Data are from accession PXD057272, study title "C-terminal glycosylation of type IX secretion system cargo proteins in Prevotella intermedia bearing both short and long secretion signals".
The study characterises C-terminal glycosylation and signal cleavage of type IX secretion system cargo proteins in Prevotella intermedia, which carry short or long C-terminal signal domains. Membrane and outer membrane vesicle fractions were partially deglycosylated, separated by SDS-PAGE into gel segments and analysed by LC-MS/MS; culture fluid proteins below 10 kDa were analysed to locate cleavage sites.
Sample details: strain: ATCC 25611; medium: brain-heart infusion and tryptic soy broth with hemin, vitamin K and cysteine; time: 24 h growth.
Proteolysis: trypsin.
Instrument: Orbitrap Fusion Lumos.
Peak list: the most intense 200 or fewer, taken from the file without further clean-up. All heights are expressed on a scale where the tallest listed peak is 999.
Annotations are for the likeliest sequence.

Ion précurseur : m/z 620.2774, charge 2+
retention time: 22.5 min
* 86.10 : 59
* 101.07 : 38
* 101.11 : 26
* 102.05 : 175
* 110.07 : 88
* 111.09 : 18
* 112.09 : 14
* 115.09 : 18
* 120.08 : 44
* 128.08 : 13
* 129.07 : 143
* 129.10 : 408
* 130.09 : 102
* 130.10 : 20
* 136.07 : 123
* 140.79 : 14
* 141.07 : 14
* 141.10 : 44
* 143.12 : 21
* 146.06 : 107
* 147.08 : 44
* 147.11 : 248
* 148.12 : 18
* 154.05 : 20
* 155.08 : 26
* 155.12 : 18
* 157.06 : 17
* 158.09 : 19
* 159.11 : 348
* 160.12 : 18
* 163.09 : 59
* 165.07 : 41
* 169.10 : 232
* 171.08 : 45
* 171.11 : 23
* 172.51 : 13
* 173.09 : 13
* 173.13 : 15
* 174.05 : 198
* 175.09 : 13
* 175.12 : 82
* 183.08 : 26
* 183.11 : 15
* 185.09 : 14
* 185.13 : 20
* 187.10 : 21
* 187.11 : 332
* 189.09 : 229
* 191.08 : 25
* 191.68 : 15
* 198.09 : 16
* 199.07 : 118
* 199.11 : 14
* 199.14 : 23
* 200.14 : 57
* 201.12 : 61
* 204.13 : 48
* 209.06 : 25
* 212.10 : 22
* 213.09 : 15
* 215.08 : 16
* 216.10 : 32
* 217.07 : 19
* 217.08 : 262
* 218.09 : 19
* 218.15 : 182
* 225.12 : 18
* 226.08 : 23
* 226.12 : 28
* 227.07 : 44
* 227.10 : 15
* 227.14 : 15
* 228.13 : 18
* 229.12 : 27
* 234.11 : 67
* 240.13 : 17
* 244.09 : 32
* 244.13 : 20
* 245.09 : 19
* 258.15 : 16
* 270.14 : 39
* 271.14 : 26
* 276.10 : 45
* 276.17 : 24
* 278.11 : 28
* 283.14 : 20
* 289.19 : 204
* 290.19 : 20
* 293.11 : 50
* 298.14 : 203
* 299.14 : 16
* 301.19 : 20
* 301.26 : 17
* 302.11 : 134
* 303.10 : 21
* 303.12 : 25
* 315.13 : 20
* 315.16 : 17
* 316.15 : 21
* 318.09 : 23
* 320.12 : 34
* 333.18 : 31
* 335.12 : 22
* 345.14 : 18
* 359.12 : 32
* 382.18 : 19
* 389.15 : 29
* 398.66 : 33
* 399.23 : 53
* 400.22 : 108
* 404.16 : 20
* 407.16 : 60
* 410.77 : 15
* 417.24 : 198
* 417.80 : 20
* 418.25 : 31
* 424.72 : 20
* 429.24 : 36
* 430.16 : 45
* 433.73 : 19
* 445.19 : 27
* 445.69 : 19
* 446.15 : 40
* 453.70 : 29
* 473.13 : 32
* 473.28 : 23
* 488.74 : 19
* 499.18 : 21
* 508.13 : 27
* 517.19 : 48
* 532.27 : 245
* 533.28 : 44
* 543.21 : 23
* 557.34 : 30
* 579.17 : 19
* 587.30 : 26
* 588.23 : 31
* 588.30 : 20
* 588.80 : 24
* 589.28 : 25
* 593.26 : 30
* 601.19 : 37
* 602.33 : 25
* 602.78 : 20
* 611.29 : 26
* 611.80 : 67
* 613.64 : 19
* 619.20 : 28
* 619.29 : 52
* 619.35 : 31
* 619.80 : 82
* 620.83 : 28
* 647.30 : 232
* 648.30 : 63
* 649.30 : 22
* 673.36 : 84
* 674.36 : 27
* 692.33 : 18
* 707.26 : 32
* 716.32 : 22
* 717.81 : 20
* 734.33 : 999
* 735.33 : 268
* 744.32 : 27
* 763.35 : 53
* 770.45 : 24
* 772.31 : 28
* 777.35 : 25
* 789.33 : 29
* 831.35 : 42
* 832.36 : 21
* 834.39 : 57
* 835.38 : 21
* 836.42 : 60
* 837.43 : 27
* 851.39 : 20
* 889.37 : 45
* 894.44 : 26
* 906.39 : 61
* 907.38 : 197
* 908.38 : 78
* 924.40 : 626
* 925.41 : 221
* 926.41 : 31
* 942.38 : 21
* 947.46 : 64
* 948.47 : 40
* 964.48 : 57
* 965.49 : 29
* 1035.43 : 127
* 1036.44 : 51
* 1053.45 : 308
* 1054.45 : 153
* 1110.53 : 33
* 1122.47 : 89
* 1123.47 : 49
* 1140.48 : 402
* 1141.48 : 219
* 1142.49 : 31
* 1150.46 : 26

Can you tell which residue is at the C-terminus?
Lysine [K].

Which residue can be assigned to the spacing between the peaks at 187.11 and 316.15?
The step is 129.04; glutamate (E) has residue mass 129.04 and matches it.

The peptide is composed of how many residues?
Length: 11 residues.

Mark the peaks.
147.11: y1 +K, 218.15: y2 +A, 289.19: y3 +A, 417.24: y4 +Q, 532.27: y5 +D, 647.30: y6 +D, 734.33: y7 +S, 924.40: y8 +W[Trp->Kynurenin], 1053.45: y9 +E, 1140.48: y10 +S, 187.11: b2 +VS, 316.15: b3 +E, 129.10: y1-H2O, 130.09: y1-NH3, 200.14: y2-H2O, 201.12: y2-NH3, 399.23: y4-H2O, 400.22: y4-NH3, 716.32: y7-H2O, 906.39: y8-H2O, 907.38: y8-NH3, 453.70: y8-H2O++, 1035.43: y9-H2O, 1122.47: y10-H2O, 169.10: b2-H2O, 298.14: b3-H2O, 159.11: a2, 189.09: SE-CO internal, 199.07: SE-H2O internal, 216.10: DQ-CO internal, 217.08: SE internal, 244.09: DQ internal, 271.14: QAA internal, 278.11: W[Trp->Kynurenin]S internal, 302.11: EW[Trp->Kynurenin]-H2O internal, 315.13: DQA internal, 318.09: SDD internal, 320.12: EW[Trp->Kynurenin] internal, 359.12: DDQ internal, 389.15: SEW[Trp->Kynurenin]-H2O internal, 407.16: SEW[Trp->Kynurenin] internal, 430.16: DDQA internal, 446.15: SDDQ internal, 101.07: Q immonium, 101.11: K immonium, 102.05: E immonium, 130.10: y1-H2O 13C, 148.12: y1 13C, 160.12: a2 13C, 218.09: SE internal 13C, 290.19: y3 13C, 299.14: b3-H2O 13C, 303.12: EW[Trp->Kynurenin]-H2O internal 13C, 418.25: y4 13C, 533.28: y5 13C, 648.30: y6 13C, 649.30: y6 13C2, 735.33: y7 13C, 908.38: y8-NH3 13C, 925.41: y8 13C, 926.41: y8 13C2, 1036.44: y9-H2O 13C, 1054.45: y9 13C, 1123.47: y10-H2O 13C, 1141.48: y10 13C, 1142.49: y10 13C2

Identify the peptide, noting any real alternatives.
VSEW[Trp->Kynurenin]SDDQAAK - 0.90